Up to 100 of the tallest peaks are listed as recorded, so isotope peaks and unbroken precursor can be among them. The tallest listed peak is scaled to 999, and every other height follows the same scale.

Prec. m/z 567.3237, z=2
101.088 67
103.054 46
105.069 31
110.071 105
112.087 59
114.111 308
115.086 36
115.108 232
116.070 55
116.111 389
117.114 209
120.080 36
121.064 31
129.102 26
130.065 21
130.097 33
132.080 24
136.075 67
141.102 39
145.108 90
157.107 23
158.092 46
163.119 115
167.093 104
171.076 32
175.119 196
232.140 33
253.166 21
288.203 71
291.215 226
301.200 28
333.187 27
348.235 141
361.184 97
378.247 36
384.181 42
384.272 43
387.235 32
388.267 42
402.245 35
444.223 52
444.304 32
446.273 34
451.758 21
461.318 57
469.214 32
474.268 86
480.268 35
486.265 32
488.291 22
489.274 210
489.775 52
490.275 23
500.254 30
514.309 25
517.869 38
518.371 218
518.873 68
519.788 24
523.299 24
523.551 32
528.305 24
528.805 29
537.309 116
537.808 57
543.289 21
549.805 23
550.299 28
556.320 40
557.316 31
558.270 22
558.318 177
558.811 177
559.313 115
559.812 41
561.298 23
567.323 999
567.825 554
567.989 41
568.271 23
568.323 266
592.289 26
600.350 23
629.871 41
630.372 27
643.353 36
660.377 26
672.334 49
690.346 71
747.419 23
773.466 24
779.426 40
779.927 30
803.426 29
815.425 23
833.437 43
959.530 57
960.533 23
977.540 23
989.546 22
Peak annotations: 175.12 -> y1; 444.30 -> y3; 660.38 -> y5; 773.47 -> y6; 387.24 -> y6++; 451.76 -> y7++; 232.14 -> b1; 361.18 -> b2; 474.27 -> b3; 561.30 -> b4; 690.35 -> b5; 803.43 -> b6; 959.53 -> b7; 480.27 -> b7++; 157.11 -> y1-H2O; 158.09 -> y1-NH3; 556.32 -> y4-NH3; 643.35 -> y5-NH3; 543.29 -> b4-H2O; 672.33 -> b5-H2O; 333.19 -> a2; 446.27 -> a3; 558.32 -> precursor-H2O++; 558.81 -> precursor-NH3++; 567.32 -> precursor++; 486.27 -> SELR internal; 112.09 -> imm R-NH3; 145.11 -> intact tag; 114.11 -> reporter ion; 115.11 -> reporter ion; 116.11 -> reporter ion; 117.11 -> reporter ion; 559.31 -> precursor-NH3++ M+1; 559.81 -> precursor-NH3++ M+2; 567.83 -> precursor++ M+1; 568.32 -> precursor++ M+2; 960.53 -> b7 M+1
Putative IDs: {"(itraq4)-SEISELRR": "very strong, 99%"}
PTMs: an iTRAQ 4-plex tag on the N-terminus
Molecular formula: C44[13C]3H84N15[15N]O16
Calculated mass: 1132.6322 Da
Bonds covered: 7 of 7
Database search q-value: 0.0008
Residues whose order the peaks leave open: none

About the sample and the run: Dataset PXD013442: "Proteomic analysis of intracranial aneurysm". The biological material was derived from Homo sapiens. The digestion used trypsin. Tandem mass spectra were obtained on LTQ Orbitrap by means of HCD fragmentation.